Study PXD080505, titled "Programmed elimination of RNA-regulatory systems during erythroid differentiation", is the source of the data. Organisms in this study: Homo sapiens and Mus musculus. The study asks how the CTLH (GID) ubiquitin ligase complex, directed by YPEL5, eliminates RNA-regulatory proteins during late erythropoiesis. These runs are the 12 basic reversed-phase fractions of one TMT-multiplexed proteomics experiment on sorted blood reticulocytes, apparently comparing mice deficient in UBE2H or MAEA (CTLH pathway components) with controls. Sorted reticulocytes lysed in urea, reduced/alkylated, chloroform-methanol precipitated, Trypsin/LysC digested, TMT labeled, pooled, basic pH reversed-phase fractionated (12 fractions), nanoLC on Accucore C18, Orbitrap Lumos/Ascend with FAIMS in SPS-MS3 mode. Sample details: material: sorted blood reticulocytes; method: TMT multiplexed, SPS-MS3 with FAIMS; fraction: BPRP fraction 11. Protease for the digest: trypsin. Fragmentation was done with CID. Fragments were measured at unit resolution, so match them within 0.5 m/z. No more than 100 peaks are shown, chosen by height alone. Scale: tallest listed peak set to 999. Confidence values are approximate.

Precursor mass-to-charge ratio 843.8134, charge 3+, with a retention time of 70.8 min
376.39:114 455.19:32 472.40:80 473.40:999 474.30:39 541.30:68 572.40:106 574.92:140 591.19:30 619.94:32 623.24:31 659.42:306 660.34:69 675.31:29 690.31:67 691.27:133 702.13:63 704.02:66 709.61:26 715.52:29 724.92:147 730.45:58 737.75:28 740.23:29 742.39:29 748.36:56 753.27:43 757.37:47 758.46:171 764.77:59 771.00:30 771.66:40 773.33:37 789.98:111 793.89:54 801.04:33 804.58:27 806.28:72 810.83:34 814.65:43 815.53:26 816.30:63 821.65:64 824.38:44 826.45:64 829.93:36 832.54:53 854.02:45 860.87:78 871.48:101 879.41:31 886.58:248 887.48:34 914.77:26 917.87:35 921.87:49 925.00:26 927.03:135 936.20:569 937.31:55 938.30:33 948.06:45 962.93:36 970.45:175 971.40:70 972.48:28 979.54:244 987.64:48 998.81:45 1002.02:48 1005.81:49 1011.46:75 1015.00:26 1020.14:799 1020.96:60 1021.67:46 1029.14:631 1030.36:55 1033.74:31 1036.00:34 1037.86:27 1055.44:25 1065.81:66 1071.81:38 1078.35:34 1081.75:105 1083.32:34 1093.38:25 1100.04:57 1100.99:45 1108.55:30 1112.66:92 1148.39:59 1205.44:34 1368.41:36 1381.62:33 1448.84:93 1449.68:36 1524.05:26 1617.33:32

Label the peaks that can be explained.
- y1, 376.39
- y2, 473.40
- y3, 572.40
- y4, 659.42
- y5, 758.46
- y8, 1081.75
- y11(2+), 715.52
- b11, 987.64
- b15, 1448.84
- b15(2+), 724.92
- b18(2+), 886.58
- b19(2+), 936.20
- b20(2+), 979.54
- b21(2+), 1029.14
- b8-H2O, 742.39
- b19-H2O(2+), 927.03
- b21-H2O(2+), 1020.14
- y6 or b10-NH3, 871.48
- b20-H2O(2+) or b11-NH3, 970.45
- y2 iso1, 474.30
- y4 iso1, 660.34
- b15 iso1, 1449.68

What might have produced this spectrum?
  SRPSSASSGAVLYGQPLLVSVPK(tmt), probability 99%

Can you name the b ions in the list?
b11, b15, b18, b19, b20 and b21.